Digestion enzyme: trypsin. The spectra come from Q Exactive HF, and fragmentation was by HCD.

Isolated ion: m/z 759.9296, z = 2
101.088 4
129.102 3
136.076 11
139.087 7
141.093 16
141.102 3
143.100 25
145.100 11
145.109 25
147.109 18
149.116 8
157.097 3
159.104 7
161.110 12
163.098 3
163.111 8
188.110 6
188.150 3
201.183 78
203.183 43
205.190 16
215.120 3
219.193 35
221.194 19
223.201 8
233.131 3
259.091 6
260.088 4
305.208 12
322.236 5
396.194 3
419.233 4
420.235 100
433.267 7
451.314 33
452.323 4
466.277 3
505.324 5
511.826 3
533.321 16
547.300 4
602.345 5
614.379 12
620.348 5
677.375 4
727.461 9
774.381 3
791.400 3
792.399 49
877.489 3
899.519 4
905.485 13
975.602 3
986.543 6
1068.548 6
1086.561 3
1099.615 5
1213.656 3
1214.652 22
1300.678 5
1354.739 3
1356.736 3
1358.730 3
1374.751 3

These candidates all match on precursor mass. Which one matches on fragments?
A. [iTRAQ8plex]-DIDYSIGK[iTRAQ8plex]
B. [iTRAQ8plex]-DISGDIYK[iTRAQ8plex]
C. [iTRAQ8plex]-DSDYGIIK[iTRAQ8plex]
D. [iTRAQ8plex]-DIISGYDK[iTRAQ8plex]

B, sequence [iTRAQ8plex]-DISGDIYK[iTRAQ8plex].

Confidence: confident
Annotation: b1+ (420.24), b5+ (792.40), y1+ (451.31), b2+ (533.32), b6+ (905.49), y2+ (614.38), Y immonium (136.08), y3+ (727.46), y6+ (986.54), b7+ (1068.55), b3+ (620.35), a2+ (505.32), b3-H2O+ (602.35), y7+ (1099.62), y5+ (899.52), b4+ (677.38), internal SGD (260.09), b5-H2O+ (774.38), a6+ (877.49)